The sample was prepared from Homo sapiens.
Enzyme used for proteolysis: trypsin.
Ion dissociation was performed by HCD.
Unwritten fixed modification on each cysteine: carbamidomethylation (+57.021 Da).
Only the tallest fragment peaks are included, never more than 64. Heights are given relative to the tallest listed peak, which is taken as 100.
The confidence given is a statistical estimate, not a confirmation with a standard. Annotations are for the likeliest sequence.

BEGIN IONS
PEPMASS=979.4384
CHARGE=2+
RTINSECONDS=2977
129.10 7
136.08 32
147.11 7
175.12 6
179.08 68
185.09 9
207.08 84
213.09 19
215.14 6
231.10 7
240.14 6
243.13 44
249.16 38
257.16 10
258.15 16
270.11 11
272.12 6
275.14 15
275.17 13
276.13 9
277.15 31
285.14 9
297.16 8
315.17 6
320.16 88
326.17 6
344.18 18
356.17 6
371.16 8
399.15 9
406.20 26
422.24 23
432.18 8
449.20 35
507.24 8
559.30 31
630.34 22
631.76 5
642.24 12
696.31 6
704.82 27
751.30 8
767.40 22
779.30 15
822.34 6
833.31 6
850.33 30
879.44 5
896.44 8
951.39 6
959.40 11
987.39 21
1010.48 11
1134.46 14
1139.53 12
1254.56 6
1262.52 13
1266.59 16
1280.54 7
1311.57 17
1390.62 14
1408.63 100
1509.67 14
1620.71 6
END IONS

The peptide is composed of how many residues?
Length: 16 residues.

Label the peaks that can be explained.
147.11 y1 | 275.17 y2 | 422.24 y3 | 559.30 y4 | 630.34 y5 | 767.40 y6 | 896.44 y7 | 1010.48 y8 | 1139.53 y9 | 1254.56 y10 | 1311.57 y11 | 1408.63 y12 | 704.82 y12(2+) | 1509.67 y13 | 207.08 b1 | 320.16 b2 | 449.20 b3 | 129.10 y1-18 | 257.16 y2-18 | 258.15 y2-17 | 1390.62 y12-18 | 696.31 y12-17(2+) | 1620.71 y14-18 | 179.08 a1 | 213.09 internal-ET-18 | 215.14 internal-LE-28 | 231.10 internal-ET | 243.13 internal-LE | 270.11 internal-PGD | 276.13 internal-FQ | 285.14 internal-HF | 326.17 internal-LET-18 | 344.18 internal-LET | 356.17 internal-AHF | 371.16 internal-TPGD | 399.15 internal-PGDE | 642.24 internal-PGDENE | 136.08 immonium Y

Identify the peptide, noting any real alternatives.
(+43.01)-YLETPGDENEHAHFQK (prob. 99%)

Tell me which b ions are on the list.
b1, b2 and b3.